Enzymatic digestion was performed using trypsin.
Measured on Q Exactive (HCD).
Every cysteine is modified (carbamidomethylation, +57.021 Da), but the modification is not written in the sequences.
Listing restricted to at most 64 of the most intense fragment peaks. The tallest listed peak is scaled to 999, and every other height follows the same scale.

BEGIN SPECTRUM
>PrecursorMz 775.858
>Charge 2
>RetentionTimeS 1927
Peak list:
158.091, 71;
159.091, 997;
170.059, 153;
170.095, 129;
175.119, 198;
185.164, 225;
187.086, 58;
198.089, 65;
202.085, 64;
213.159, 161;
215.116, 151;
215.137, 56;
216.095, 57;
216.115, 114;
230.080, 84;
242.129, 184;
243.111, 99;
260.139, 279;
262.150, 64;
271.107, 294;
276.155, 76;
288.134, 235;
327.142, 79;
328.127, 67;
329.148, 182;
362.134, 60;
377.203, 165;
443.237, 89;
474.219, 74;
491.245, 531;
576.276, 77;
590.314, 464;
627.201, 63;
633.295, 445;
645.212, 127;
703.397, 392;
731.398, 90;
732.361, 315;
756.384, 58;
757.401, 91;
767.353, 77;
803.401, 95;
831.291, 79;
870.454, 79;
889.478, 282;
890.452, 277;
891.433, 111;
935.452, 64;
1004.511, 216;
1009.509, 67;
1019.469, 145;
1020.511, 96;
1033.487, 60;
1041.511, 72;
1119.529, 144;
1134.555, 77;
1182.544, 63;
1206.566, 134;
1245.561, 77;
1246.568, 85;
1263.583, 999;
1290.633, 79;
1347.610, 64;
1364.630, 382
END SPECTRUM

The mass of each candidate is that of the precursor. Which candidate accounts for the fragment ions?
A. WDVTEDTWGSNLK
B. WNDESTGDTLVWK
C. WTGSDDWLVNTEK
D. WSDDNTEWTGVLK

Answer: C
Matched b and y fragment ions: 1 for A, 1 for B, 12 for C and 1 for D.

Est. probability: 99%
Peak assignments: {"276.155": "y2", "377.203": "y3", "491.245": "y4", "590.314": "y5", "703.397": "y6", "889.478": "y7", "1004.511": "y8", "1119.529": "y9", "1206.566": "y10", "1263.583": "y11", "1364.630": "y12", "288.134": "b2", "474.219": "y4-NH3", "1246.568": "y11-NH3", "1347.610": "y12-NH3", "327.142": "b3-H2O", "260.139": "a2", "767.353": "p-NH3^2", "185.164": "LV-CO internal", "213.159": "LV internal", "159.091": "imm. W"}